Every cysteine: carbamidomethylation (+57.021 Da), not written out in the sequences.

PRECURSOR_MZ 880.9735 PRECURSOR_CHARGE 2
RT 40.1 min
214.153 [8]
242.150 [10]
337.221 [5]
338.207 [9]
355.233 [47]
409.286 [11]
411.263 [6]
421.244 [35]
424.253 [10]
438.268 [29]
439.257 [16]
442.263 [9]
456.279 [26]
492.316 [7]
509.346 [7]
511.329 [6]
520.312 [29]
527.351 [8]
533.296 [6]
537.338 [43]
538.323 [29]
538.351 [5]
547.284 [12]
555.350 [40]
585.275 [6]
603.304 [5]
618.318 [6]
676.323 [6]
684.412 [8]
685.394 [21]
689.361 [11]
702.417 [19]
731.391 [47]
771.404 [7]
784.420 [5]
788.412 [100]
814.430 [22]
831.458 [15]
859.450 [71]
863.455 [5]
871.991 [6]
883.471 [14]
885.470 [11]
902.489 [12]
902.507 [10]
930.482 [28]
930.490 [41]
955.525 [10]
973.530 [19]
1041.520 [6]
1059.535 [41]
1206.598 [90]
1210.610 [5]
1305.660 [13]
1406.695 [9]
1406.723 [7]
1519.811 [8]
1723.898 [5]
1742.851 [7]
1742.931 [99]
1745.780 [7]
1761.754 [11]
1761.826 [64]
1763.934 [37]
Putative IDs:
  QLLTVFEAAGPTSEVAK (firm, 99%)
Elemental formula: C79H129N19O26
Calculated mass: 1759.9356 Da
Mass error: -1.8 ppm
Backbone bonds with an ion: 10 of 16
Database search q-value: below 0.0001
Observed mass: 1759.932 Da
Peak annotations:
- 214.15: a2
- 242.15: b2
- 337.22: b3-H2O
- 338.21: b3-NH3
- 355.23: b3
- 438.27: b4-H2O
- 439.26: b4-NH3
- 456.28: b4
- 527.35: a5
- 533.30: y5
- 537.34: b5-H2O
- 538.32: b5-NH3
- 555.35: b5
- 684.41: b6-H2O
- 685.39: b6-NH3
- 702.42: b6
- 731.39: y7
- 788.41: y8
- 814.43: b7-NH3
- 831.46: b7
- 859.45: y9
- 885.47: b8-NH3
- 902.51: b8
- 930.49: y10
- 955.53: b9-H2O
- 973.53: b9
- 1041.52: y11-H2O
- 1059.54: y11
- 1206.60: y12
- 1305.66: y13
- 1406.72: y14
- 1519.81: y15

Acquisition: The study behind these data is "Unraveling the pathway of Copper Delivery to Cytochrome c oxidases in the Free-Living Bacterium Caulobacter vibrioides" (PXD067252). Species sampled: Caulobacter vibrioides NA1000. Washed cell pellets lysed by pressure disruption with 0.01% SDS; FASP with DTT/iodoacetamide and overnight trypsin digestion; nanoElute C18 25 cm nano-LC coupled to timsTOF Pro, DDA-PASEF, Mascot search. Experimental condition: strain: NA1000; material: whole cells. Enzymatic digestion was performed using trypsin. The measurements were made on timsTOF Pro.